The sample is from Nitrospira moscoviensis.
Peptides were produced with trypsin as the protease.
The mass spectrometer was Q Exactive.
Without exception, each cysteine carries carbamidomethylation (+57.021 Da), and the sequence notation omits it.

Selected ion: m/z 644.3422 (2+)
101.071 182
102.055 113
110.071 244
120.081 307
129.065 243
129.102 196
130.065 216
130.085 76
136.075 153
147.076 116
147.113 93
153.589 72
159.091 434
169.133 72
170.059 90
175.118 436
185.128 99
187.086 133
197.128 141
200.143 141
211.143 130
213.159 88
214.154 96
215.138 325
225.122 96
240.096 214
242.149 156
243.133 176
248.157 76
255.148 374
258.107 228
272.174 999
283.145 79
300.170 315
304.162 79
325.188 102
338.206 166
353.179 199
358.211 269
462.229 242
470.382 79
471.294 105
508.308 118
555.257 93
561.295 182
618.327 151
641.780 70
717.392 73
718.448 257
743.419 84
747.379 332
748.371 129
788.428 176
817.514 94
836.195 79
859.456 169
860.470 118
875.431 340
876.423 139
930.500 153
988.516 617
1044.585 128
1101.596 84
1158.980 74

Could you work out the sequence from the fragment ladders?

The precursor ion at m/z 644.3422 carries charge 2+, so its neutral mass is 1286.670 Da.

With water plus a proton (19.018) as the starting point, the y ladder from the C-terminus reads:
y1 175.118: +156.100 = R
y2 304.162: +129.044 = E
y4 462.229: +158.067 = tentatively A + S, or G + T, order unknown
y5 561.295: +99.066 = V
y6 747.379: +186.084 = W
y7 875.431: +128.052 = Q
y8 988.516: +113.085 = L/I
y9 1101.596: +113.080 = L/I
Spacing between the final y ion and MH+: 186.08 = W

Result: WLLQWV[gap 158.067]ER, incomplete where a mass is shown. L = Leu or Ile.

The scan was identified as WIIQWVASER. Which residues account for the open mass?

158.067 = AS (calculated 158.069)
Calculated mass 1286.677 Da; observed 1286.670 Da.

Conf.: confident
Peak annotations:
101.071: imm. Q
102.055: imm. E
159.091: imm. W
175.118: y_1
272.174: a_2
300.170: b_2
304.162: y_2
462.229: y_4
561.295: y_5
747.379: y_6
875.431: y_7
988.516: y_8
1101.596: y_9